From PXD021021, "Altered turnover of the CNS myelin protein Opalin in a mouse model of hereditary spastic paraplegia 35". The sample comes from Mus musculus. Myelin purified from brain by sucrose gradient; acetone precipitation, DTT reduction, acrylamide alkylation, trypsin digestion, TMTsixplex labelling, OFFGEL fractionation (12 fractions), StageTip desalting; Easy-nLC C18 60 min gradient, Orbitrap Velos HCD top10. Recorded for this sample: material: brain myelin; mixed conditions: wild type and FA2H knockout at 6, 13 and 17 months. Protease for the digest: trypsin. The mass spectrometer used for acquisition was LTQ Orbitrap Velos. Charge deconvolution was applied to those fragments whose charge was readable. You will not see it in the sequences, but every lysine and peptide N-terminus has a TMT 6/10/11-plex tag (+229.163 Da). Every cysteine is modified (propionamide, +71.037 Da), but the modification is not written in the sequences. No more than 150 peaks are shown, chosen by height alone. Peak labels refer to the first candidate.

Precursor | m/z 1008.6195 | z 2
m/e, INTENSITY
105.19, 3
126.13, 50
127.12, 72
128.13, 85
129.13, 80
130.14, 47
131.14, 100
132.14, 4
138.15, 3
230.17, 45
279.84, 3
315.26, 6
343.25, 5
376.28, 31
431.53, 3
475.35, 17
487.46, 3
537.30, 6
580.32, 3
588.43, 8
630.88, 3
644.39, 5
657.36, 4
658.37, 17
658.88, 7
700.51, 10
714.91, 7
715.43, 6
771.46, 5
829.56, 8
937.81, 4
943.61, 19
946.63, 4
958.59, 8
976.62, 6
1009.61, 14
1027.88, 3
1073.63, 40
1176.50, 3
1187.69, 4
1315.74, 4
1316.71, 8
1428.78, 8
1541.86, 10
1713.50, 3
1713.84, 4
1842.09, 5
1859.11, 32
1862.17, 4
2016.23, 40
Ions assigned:
  131.14 tag reporter
  128.13 tag reporter
  129.13 tag reporter
  127.12 tag reporter
  126.13 tag reporter
  130.14 tag reporter
  230.17 whole tag
  2016.23 precursor
  1073.63 b5
  376.28 y1
  943.61 y6
  658.37 b7^2
  475.35 y2
  700.51 b2
  1316.71 y9
  829.56 b3
  958.59 b4
  588.43 y3
  714.91 b8^2
  658.88 y9^2
  315.26 a1
  771.46 b9^2
  343.25 b1
  1187.69 b6
  132.14 tag reporter isotope
  1315.74 b7
Peptide: IKEEDNQLIVK
Match probability: 99%
Modifications: only the fixed ones; Molecular formula: C82[13C]12H161N18[15N]3O26; Calculated monoisotopic mass: 2015.2235 Da; Precursor error: +0.5 ppm; Matched intensity: 83%; Backbone bonds with an ion: 10 of 10; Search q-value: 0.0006; Protein match: CD82 antigen (Cd82, P40237); Residues: 179-189; Species: Mus musculus; Residues whose order the peaks leave open: none